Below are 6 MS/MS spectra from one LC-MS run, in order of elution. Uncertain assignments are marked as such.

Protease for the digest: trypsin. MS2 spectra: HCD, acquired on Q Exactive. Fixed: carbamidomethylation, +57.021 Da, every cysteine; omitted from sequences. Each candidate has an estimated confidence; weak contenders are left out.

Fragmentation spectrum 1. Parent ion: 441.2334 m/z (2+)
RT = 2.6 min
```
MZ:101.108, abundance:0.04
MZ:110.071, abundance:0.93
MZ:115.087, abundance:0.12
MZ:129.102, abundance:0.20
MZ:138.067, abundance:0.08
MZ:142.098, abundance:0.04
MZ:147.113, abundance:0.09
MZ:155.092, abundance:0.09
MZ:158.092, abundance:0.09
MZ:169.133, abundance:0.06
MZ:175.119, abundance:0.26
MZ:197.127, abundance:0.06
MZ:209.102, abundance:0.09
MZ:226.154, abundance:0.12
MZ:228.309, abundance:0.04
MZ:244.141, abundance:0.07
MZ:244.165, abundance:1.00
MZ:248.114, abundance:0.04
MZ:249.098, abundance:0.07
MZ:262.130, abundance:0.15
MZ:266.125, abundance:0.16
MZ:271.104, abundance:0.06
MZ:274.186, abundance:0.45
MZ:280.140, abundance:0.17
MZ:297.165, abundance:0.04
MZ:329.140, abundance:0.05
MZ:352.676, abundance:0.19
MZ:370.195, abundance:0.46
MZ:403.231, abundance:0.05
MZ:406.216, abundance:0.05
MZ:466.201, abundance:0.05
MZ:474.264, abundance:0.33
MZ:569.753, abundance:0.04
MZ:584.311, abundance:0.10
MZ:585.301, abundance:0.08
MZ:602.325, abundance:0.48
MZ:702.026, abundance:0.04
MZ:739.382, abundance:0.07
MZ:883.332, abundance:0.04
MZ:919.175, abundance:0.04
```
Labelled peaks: none made
Best match: unknown

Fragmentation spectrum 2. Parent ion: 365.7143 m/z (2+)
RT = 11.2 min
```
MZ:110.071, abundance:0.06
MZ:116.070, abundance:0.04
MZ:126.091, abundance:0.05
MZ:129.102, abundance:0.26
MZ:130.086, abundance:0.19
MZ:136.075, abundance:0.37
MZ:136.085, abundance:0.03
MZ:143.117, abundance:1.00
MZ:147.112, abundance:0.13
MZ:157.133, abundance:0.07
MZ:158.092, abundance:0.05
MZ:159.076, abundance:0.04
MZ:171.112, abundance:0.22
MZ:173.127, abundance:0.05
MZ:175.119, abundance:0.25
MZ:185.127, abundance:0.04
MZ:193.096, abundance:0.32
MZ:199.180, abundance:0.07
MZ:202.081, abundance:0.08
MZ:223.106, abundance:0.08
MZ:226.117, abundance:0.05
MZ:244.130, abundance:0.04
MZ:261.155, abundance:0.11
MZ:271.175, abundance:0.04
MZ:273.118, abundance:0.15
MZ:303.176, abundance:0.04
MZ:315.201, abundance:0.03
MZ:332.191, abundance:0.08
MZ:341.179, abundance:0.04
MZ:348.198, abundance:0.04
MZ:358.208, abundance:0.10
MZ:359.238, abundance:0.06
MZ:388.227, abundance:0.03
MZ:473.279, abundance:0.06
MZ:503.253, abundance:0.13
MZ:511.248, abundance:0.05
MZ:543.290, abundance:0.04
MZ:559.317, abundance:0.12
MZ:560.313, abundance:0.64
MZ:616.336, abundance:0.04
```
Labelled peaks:
143.117 a2
157.133 int. AI-CO
158.092 y1-NH3
171.112 b2
175.119 y1
185.127 int. AI
202.081 int. SN
271.175 y2-NH3
273.118 int. SNA
359.238 y3
473.279 y4
543.290 y5-NH3
560.313 y5
Best match: AVSNAIR
Confidence in the match: fair, 75%
Competing matches: anything else (speculative, 25%)

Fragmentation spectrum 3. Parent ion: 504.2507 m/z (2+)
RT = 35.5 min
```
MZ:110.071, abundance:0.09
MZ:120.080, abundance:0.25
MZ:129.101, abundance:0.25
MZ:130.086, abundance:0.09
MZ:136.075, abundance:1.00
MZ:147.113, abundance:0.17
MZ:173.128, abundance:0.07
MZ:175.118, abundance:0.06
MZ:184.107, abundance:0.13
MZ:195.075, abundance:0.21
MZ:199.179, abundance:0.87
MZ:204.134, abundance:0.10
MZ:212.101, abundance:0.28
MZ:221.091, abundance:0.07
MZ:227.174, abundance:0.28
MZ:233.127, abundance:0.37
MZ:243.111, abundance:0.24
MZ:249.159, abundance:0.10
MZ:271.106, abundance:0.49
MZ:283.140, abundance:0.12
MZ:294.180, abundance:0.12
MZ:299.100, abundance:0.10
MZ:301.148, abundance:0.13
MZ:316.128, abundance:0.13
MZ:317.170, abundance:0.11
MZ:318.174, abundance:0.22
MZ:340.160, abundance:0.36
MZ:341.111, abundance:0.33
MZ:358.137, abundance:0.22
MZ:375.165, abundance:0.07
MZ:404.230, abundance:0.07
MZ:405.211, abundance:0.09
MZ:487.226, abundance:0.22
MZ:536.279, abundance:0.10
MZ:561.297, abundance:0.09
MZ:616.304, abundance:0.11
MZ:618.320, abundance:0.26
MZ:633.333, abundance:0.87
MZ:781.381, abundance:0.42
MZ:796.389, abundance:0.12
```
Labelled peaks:
120.080 imm. F
129.101 y1-H2O
130.086 y1-NH3
136.075 imm. Y
147.113 y1
184.107 a2
195.075 b2-NH3
212.101 b2
294.180 y2
317.170 y5++
340.160 int. PNQ
358.137 b3-NH3
375.165 b3
404.230 y3-H2O
405.211 y3-NH3
487.226 int. PNQF
536.279 y4
616.304 y5-NH3
633.333 y5
796.389 y6
Best match: NPYPNQFK
Confidence in the match: good, 90%
Modifications: none
Theoretical neutral mass: 1006.4872 Da
Intensity explained: 52%
Bonds covered: 5 of 7
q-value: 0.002
Order taken from the database: N1-P2, N5-Q6
Probably co-isolated: ILYGGSVNGK, charge 2, m/z 504.28; its peaks: y2 204.134, b2 227.174, y3 318.174, y6 561.297, y7 618.320, y8 781.381

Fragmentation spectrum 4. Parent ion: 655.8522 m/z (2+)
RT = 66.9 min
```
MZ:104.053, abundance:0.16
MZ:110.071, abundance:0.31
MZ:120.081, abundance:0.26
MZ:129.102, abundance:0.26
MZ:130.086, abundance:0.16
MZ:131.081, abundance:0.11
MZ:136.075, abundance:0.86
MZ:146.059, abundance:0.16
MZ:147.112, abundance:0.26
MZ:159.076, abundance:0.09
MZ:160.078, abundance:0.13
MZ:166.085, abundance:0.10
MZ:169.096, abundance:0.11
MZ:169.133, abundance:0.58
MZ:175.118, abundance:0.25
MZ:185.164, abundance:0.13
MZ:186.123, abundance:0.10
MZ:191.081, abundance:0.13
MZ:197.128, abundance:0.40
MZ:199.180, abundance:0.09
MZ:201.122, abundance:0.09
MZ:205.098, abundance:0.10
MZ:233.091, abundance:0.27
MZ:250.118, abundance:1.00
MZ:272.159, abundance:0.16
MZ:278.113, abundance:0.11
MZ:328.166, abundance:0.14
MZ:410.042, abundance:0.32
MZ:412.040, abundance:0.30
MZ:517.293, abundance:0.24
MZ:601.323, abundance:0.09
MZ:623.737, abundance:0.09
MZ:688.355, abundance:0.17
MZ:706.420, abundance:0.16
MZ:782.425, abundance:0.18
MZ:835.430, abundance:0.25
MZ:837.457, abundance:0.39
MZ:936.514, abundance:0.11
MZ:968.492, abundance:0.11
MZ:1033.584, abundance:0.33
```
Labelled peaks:
110.071 imm. H
131.081 a2
159.076 b2
175.118 y1
272.159 b3
782.425 y8
968.492 y9
Best match: SALAWGVSGHGLR
Confidence in the match: fair, 65%
Competing matches: anything else (speculative, 35%)

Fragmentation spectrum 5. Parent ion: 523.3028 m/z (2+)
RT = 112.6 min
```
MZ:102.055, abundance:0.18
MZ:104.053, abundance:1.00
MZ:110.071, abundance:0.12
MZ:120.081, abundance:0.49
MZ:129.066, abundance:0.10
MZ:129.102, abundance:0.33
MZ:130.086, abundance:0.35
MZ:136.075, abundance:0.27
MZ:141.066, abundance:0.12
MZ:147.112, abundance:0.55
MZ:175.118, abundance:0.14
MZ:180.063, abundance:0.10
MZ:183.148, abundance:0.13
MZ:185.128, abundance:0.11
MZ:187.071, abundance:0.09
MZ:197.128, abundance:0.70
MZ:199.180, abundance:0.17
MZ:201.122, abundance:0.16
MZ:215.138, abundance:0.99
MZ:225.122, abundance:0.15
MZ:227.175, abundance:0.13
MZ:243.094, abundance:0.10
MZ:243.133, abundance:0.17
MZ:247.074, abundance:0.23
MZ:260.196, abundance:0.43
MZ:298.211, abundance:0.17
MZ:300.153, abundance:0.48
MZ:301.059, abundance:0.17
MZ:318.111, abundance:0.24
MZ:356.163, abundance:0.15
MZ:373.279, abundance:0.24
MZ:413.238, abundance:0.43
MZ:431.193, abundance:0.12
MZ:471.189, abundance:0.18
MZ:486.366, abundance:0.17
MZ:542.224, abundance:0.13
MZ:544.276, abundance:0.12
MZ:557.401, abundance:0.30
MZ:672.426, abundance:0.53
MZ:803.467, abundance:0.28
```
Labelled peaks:
102.055 a1
104.053 imm. M
129.102 y1-H2O
130.086 y1-NH3
147.112 y1
185.128 int. AL
187.071 int. DA
199.180 int. LL-CO
215.138 a2
225.122 b2-H2O
227.175 int. LL
243.133 b2
247.074 int. MD
260.196 y2
298.211 int. ALL
300.153 int. DAL
318.111 int. MDA
356.163 b3-H2O
373.279 y3
413.238 int. DALL
431.193 int. LMDA
471.189 b4-H2O
486.366 y4
542.224 b5-H2O
557.401 y5
672.426 y6
803.467 y7
Best match: ELMDALLIK
Confidence in the match: firm, 99%
Modifications: none
Theoretical neutral mass: 1044.5889 Da
Intensity explained: 75%
Bonds covered: 7 of 8
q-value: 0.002
Order taken from the database: E1-L2

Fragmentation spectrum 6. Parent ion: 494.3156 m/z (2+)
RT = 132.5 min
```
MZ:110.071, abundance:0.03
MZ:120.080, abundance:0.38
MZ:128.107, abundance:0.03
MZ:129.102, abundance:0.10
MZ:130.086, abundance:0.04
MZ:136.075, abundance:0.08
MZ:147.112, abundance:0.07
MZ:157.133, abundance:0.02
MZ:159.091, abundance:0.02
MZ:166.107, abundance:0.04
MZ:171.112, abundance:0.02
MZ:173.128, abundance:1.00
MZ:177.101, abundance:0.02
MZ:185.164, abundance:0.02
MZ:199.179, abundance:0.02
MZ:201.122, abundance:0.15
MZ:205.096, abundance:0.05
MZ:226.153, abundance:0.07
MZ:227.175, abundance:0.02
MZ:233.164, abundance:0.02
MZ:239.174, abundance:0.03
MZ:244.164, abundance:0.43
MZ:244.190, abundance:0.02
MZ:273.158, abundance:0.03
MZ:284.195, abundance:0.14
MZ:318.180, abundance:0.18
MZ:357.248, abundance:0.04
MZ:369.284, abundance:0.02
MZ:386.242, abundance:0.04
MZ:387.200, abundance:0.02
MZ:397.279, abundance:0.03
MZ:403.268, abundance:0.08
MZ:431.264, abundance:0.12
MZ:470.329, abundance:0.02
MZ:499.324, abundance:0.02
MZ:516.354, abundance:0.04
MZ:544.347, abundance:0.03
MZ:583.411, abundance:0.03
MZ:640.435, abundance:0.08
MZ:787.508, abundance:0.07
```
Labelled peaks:
120.080 imm. F
129.102 y1-H2O
130.086 y1-NH3
147.112 y1
177.101 a2
205.096 b2
226.153 y2-H2O
244.164 y2
318.180 b3
357.248 y3
387.200 b4-H2O
470.329 y4
583.411 y5
Best match: GFLSLIIPK
Confidence in the match: firm, 98%
Modifications: none
Theoretical neutral mass: 986.6165 Da
Intensity explained: 39%
Bonds covered: 7 of 8
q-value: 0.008
Order taken from the database: G1-F2